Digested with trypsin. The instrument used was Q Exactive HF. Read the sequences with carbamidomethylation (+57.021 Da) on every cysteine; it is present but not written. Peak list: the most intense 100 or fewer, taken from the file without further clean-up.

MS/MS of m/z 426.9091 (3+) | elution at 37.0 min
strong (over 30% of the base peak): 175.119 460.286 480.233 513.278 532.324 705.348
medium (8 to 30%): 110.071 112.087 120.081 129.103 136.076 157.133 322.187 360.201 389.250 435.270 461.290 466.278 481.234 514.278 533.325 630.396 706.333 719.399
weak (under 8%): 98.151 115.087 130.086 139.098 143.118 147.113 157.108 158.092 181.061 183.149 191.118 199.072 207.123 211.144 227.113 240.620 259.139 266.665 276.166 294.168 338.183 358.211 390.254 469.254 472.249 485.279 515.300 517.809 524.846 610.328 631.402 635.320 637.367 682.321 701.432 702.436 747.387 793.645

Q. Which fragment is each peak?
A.
175.119	y1 +R
322.187	y2 +F
435.270	y3 +L
532.324	y4 +P
266.665	y4^2
513.278	b5
610.328	b6 +P
747.387	b7 +H
157.108	y1-H2O
158.092	y1-NH3
515.300	y4-NH3
227.113	b2-NH3
485.279	a5
183.149	internal-PL-CO
211.144	internal-PL
358.211	internal-PLF
110.071	H immonium
112.087	R-NH3 immonium
120.081	F immonium
514.278	b5 isotope
533.325	y4 isotope

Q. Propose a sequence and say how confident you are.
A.
- SRPTAPHPLFR 0.90
Looks chimeric with: RHEGPAGIALTR, 3+, precursor 426.57. Ions: y2 276.166, b2 294.168, y3 389.250, y4 460.286, b4 480.233, y6 630.396, y7 701.432